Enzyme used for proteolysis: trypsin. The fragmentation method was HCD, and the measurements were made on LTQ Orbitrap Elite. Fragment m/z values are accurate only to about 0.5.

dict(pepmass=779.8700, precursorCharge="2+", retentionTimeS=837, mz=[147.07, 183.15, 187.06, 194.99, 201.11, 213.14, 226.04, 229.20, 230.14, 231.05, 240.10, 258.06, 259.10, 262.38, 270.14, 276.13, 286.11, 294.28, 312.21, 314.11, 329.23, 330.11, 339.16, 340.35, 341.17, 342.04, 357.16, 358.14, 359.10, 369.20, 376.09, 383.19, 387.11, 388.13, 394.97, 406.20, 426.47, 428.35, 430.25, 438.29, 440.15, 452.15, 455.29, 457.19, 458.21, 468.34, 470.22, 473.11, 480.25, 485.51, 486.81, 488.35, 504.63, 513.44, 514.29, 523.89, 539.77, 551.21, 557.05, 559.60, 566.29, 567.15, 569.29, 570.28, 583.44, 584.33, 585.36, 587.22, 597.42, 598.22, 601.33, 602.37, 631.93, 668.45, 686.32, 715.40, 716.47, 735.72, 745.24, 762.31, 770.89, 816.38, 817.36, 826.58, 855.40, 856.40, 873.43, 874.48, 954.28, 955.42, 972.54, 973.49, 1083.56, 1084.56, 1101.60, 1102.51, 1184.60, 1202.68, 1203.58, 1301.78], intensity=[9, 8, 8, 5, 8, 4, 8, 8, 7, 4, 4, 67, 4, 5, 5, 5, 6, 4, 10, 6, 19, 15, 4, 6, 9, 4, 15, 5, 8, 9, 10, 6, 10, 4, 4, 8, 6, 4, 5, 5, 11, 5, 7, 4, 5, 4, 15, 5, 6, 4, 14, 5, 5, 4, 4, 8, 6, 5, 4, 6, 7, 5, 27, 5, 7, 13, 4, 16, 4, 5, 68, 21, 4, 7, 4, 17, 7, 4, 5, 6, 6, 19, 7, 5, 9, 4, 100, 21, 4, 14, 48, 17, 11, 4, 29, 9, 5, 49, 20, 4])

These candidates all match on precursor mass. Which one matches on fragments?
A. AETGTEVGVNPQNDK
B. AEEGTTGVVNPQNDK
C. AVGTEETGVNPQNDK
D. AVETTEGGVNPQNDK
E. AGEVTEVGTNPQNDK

E, which is AGEVTEVGTNPQNDK.

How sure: very strong, 99%
Annotated peaks:
y1	147.07
b3-H2O	240.10
b3	258.06
a4	329.23
b4-H2O	339.16
b4	357.16
y3-NH3	359.10
y3	376.09
a5	430.25
b5-H2O	440.15
b5	458.21
y9²⁺	486.81
b6-H2O	569.29
y5-NH3	584.33
y5-NH3 isotope	585.36
b6	587.22
y5	601.33
y5 isotope	602.37
b7	686.32
y6	715.40
y6 isotope	716.47
precursor-H2O²⁺	770.89
y7	816.38
y7 isotope	817.36
y8-H2O	855.40
y8	873.43
y8 isotope	874.48
y9-NH3	955.42
y9	972.54
y9 isotope	973.49
y10-H2O	1083.56
y10	1101.60
y10 isotope	1102.51
y11-H2O	1184.60
y11	1202.68
y11 isotope	1203.58